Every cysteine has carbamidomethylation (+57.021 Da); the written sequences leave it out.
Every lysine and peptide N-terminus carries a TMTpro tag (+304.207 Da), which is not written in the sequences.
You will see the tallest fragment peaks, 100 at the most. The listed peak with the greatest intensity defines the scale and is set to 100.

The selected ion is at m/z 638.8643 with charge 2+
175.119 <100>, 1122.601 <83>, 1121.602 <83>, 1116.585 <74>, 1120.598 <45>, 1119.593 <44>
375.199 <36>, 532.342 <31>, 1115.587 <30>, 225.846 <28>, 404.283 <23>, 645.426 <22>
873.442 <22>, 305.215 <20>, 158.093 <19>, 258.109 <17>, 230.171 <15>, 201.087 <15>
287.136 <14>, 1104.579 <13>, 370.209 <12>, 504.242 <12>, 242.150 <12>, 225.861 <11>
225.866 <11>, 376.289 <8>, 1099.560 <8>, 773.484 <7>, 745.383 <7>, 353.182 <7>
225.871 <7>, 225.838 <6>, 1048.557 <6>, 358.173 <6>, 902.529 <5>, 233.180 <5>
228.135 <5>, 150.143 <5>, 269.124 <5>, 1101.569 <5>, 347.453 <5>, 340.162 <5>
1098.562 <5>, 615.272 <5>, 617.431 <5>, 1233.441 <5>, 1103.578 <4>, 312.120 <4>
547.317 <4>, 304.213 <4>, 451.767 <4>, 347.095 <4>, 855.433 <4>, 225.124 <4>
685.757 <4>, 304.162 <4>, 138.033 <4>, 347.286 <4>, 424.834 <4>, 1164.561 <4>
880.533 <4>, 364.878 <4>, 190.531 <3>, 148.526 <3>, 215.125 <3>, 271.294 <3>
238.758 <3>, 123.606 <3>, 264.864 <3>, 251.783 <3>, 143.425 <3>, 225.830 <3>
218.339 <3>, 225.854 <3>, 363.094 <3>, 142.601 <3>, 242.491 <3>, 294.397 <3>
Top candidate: VQLQEAER (prob. 99%)
Mods: only the fixed ones
Mass error: +2.6 ppm
Share of listed intensity explained: 35%
Bonds covered: 7 of 7
Protein's organism: Rattus norvegicus
Neutral mass: 1275.714 Da
Order taken from the database: none
Peaks accounted for: 158.093 is y1-NH3+; 175.119 is y1+; 287.136 is y2-NH3+; 304.162 is y2+; 305.215 is whole tag; 358.173 is y3-NH3+; 370.209 is int. QLQ; 375.199 is y3+; 376.289 is a1+; 404.283 is b1+; 504.242 is y4+; 532.342 is b2+; 615.272 is y5-NH3+; 617.431 is a3+; 645.426 is b3+; 745.383 is y6+; 773.484 is b4+; 855.433 is y7-H2O+; 873.442 is y7+; 902.529 is b5+

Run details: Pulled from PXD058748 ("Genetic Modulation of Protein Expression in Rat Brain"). The sample was sourced from Rattus norvegicus. The sample: material: whole brain. Cleaved with trypsin. Instrument: Orbitrap Fusion (fragmentation by HCD).